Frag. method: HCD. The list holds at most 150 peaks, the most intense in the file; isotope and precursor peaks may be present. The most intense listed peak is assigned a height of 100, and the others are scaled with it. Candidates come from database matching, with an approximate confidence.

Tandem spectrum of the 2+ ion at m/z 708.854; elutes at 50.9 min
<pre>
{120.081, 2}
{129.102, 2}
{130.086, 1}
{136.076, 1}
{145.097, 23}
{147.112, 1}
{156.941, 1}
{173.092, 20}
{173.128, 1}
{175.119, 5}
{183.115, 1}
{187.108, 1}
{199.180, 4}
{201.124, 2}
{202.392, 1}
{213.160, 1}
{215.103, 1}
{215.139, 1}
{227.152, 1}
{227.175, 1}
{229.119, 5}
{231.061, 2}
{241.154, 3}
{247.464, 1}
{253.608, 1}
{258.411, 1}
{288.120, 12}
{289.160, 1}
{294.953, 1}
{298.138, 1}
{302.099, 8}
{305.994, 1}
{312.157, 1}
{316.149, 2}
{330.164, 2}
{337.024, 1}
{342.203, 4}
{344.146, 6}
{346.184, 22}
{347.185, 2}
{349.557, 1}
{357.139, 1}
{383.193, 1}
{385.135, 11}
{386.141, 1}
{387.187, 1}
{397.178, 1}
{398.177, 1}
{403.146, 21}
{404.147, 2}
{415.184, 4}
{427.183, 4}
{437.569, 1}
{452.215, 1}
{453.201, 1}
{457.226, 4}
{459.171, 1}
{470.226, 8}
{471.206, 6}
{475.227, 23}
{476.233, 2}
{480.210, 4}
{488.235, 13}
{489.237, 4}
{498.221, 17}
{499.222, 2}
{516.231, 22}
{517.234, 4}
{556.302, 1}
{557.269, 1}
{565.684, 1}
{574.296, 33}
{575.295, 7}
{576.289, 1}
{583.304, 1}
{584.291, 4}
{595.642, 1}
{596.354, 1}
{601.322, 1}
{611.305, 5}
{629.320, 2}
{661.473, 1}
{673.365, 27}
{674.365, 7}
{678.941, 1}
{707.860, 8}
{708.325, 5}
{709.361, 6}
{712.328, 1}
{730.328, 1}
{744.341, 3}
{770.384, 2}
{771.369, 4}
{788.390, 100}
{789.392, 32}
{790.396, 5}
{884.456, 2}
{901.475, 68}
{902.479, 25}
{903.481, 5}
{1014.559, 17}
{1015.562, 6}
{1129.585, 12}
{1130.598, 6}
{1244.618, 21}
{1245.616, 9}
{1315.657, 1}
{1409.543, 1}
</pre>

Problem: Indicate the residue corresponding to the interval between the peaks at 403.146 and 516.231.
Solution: A residue mass of 113.084, that of leucine or isoleucine (L/I), matches the observed gap of 113.085.

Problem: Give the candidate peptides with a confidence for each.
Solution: TADDLIDVVEGNR
Conf.: 99%

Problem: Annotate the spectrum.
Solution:
mz,ion
145.097,a2
173.092,b2
175.119,y1
187.108,internal DV-CO
199.180,internal LI-CO
201.124,internal DL-CO
215.103,internal DV
227.175,internal LI
229.119,internal DL
231.061,internal DD
288.120,b3
289.160,y2
302.099,internal ADD
342.203,internal DLI
344.146,internal DDL
346.184,y3
347.185,y3 M+1
385.135,b4-H2O
386.141,b4-H2O M+1
403.146,b4
404.147,b4 M+1
415.184,internal ADDL
475.227,y4
476.233,y4 M+1
488.235,a5
489.237,a5 M+1
498.221,b5-H2O
499.222,b5-H2O M+1
516.231,b5
517.234,b5 M+1
557.269,y5-NH3
574.296,y5
575.295,y5 M+1
601.322,a6
611.305,b6-H2O
629.320,b6
673.365,y6
674.365,y6 M+1
744.341,b7
770.384,y7-H2O
771.369,y7-NH3
788.390,y7
789.392,y7 M+1
790.396,y7 M+2
884.456,y8-NH3
901.475,y8
902.479,y8 M+1
903.481,y8 M+2
1014.559,y9
1015.562,y9 M+1
1129.585,y10
1244.618,y11
1245.616,y11 M+1
1315.657,y12

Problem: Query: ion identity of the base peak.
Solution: The peak at m/z 788.390 is assigned to y7, which represents the last 7 residues (DVVEGNR), charge 1+.

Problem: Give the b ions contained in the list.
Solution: b2, b3, b4, b5, b6 and b7.